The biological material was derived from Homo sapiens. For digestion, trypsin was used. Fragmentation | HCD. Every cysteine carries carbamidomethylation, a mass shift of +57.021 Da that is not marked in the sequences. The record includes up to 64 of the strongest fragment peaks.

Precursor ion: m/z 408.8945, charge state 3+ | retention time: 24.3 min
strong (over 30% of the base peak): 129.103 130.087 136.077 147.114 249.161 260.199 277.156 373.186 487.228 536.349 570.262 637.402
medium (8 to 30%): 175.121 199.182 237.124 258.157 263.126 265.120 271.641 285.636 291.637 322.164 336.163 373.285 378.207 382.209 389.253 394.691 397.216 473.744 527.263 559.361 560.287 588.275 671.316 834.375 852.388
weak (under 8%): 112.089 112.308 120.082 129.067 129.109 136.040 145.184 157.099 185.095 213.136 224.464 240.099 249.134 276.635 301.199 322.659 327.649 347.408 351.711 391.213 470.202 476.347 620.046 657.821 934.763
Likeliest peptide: RTDNTTYIIK, almost certain
Bond coverage: 8 of 9; Protein: HEPACAM family member 2 (HEPACAM2, A8MVW5); Protein positions: 285-294; Precursor neutral mass: 1223.662 Da
Peaks accounted for: immonium R-NH3 112.089, y1-H2O 129.103, y1-NH3 130.087, immonium Y 136.077, y1 147.114, internal TY-CO 237.124, internal YI-CO 249.161, b2 258.157, y2 260.199, internal TY 265.120, internal YI 277.156, b5-H2O^2 285.636, b6-H2O^2 336.163, b3 373.186, y3 373.285, internal TYI 378.207, b4-NH3 470.202, b4 487.228, y4 536.349, a5 560.287, b5-H2O 570.262, b5 588.275, y5 637.402, b6-H2O 671.316, b7-H2O 834.375, b7 852.388